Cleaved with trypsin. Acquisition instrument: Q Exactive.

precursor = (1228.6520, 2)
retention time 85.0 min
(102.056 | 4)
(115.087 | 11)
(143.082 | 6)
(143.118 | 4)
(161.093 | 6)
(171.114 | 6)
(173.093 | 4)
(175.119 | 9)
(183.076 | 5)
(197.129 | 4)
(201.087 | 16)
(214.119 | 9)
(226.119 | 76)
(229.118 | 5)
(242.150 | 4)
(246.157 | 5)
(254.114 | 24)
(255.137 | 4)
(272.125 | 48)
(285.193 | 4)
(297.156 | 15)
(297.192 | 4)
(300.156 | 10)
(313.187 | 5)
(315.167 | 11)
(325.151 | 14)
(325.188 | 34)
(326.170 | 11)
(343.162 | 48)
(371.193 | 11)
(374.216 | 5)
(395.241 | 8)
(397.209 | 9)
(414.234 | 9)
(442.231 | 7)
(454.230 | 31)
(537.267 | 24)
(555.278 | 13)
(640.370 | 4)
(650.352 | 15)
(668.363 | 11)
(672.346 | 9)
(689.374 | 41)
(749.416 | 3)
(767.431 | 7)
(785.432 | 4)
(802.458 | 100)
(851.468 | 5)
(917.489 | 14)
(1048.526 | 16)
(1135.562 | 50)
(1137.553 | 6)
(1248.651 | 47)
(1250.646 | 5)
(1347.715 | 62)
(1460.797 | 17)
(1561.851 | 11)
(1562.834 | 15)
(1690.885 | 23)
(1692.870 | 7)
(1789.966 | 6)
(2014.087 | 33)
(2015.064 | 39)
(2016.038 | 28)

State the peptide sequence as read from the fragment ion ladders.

With a charge of 2+, the precursor at m/z 1228.6520 amounts to 2455.289 Da as a neutral molecule.

For the y series, read from the C-terminus and start from water plus a proton (19.018):
y1 175.119: +156.101 = R
y2 246.157: +71.038 = A
y3 374.216: +128.059 = Q
y? 689.374: +315.158 = a gap that this step does not resolve
y? 802.458: +113.084 = L/I
y? 917.489: +115.031 = D
y? 1048.526: +131.037 = M
y? 1135.562: +87.036 = S
y? 1248.651: +113.089 = L/I
y? 1347.715: +99.064 = V
y? 1460.797: +113.082 = L/I
y? 1561.851: +101.054 = T
y? 1690.885: +129.034 = E
y? 1789.966: +99.081 = V
y? 2015.064: +225.098 = a gap that could be P + Q
From the last y ion to the intact peptide (MH+): 441.23 = a gap that this step does not resolve

b-ion series, N-terminus onward, starting at 1.007 (a proton):
b2 201.087: +200.080 = a gap that could be A + E
b3 272.125: +71.038 = A
b4 343.162: +71.037 = A
b5 442.231: +99.069 = V

That gives (200.080 Da)AAV(225.098 Da)VETLVLSMDL(315.158 Da)QAR; these steps do not settle the rest. L stands for leucine or isoleucine, which have the same mass.

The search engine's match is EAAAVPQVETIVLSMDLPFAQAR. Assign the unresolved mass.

- EA: calculated 200.080, observed 200.080
- PQ: calculated 225.111, observed 225.098
- PFA: calculated 315.158, observed 315.158
Total: 2455.278 Da calculated, 2455.289 Da from the precursor.

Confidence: 99%
Peak identities:
102.056,a1
115.087,internal AA-CO
143.082,internal AA
143.118,internal AV-CO
171.114,internal AV
173.093,a2
175.119,y1
183.076,b2-H2O
197.129,internal VP
201.087,b2
214.119,internal AAA
226.119,internal PQ
229.118,internal VE
242.150,internal AAV
246.157,y2
254.114,b3-H2O
272.125,b3
313.187,internal AAAV
315.167,a4
325.151,b4-H2O
325.188,internal VPQ
326.170,internal DLP
343.162,b4
374.216,y3
414.234,a5
442.231,b5
454.230,internal PQVE
555.278,internal PQVET
668.363,internal PQVETI
672.346,y6-NH3
689.374,y6
785.432,y7-NH3
802.458,y7
917.489,y8
1048.526,y9
1135.562,y10
1248.651,y11
1347.715,y12
1460.797,y13
1561.851,y14
1690.885,y15
1789.966,y16
2015.064,y18